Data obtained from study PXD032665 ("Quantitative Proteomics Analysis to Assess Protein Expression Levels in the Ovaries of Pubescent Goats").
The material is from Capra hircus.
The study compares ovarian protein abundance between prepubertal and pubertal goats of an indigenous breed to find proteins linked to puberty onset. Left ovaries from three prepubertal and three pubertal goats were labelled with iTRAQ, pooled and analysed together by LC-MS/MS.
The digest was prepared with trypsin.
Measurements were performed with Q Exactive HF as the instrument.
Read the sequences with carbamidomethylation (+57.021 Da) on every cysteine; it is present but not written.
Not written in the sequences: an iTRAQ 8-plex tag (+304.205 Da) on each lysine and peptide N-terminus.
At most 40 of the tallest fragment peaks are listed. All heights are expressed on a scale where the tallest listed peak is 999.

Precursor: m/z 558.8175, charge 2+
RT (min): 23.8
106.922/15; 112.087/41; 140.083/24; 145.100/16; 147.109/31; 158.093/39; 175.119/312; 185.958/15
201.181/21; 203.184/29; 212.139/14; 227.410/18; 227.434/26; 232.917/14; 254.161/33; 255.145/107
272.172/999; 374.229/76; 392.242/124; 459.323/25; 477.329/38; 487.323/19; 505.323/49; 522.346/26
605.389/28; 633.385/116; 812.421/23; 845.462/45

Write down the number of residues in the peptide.
Residue count: 7.

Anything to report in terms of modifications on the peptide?
No, none.

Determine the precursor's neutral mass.
1115.620 Da, the result of (m/z minus 1.00728) times 2.

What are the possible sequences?
SLQPDPR
Probability correct: 0.95

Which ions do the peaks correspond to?
175.119: y1 +R; 272.172: y2 +P; 392.242: b1 +S; 505.323: b2 +L; 633.385: b3 +Q; 845.462: b5 +PD; 158.093: y1-17; 254.161: y2-18; 255.145: y2-17; 487.323: b2-18; 477.329: a2; 605.389: a3; 112.087: imm R-17

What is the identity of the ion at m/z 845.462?
m/z 845.462: b5, the first 5 residues (SLQPD), charge 1+.

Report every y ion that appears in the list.
y1 and y2.

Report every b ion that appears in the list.
b1, b2, b3 and b5.

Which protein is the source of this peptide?
Dedicator of cytokinesis protein 8 (A0A8C2NLP5), residues 203 to 209; the same sequence is also encoded elsewhere (other genes: 3).